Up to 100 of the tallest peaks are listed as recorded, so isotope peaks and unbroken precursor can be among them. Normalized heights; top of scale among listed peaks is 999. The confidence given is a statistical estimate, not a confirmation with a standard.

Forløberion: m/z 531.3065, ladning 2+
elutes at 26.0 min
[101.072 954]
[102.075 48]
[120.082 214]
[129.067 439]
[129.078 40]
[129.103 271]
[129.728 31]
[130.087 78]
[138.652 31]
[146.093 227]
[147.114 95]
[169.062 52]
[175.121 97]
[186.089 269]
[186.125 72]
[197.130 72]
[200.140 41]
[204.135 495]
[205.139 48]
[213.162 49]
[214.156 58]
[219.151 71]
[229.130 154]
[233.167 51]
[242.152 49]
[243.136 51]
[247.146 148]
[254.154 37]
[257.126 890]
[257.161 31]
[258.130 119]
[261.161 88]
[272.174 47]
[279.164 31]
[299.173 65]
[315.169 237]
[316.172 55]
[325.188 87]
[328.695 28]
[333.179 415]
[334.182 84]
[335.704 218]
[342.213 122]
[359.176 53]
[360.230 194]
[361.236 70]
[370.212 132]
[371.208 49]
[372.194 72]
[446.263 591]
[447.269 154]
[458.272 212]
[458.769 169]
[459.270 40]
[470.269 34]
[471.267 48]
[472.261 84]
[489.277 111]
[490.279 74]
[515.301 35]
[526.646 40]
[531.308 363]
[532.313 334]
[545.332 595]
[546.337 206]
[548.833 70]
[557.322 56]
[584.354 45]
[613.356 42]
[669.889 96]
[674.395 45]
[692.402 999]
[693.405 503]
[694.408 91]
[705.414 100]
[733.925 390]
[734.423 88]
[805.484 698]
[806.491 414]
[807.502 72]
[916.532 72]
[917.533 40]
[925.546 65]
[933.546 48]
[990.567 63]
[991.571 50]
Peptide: AGQLFVIEGK, 99%
Mods: none; Theoretical neutral mass: 1060.5917 Da; Mass error: +6.4 ppm; Cleavages seen: 9 of 9; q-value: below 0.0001; Protein: Zinc finger/thioredoxin putative domain-containing protein (C3Y92_10140, A0A4P6HLJ9)
Peaks accounted for: y6 692.40; a2 101.07; b3 257.13; y7 805.48; y5 545.33; y4 446.26; y6 13C 693.41; y2 204.14; b2 129.07; y3 333.18; y7 13C 806.49; parent++ 531.31; y1-H2O 129.10; internal-GQ 186.09; y3-H2O 315.17; immonium F 120.08; y8-H2O++ 458.27; y5 13C 546.34; internal-LFV 360.23; y8-H2O++ 13C 458.77; y4 13C 447.27; a3 229.13; internal-FV 247.15; b4 370.21; a4 342.21; b3 13C 258.13; internal-FVIE 489.28; y1 147.11; y6 13C2 694.41; internal-LF 261.16; y3 13C 334.18; y1-NH3 130.09; internal-FVIE 13C 490.28; y2-H2O 186.13; internal-FV-CO 219.15; internal-LFV 13C 361.24; internal-GQL 299.17; y9 990.57; internal-QL-CO 214.16; y3-H2O 13C 316.17; internal-IE 243.14; internal-LF-CO 233.17; y9 13C 991.57; internal-VI 213.16; internal-QL 242.15; y2 13C 205.14; a2 13C 102.08; y8 933.55; y6-H2O 674.40; y8-H2O++ 13C2 459.27

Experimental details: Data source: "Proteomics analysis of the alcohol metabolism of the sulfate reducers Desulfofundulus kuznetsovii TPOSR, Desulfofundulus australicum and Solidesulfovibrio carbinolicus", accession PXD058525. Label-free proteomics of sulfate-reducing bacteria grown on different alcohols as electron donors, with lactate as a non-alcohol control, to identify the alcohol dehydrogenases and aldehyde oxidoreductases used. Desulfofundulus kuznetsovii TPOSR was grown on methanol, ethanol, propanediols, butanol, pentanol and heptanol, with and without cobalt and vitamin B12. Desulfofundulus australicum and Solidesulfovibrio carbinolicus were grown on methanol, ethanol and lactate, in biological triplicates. Experimental condition: material: cells; genotype: wild type; treatment: electron donor: ethanol; dose: 20 mM; medium: sulfate basal medium with cobalt and vitamin B12; time: mid-exponential phase. Digestion: trypsin. Spectra were recorded on Orbitrap Exploris 480 using HCD fragmentation.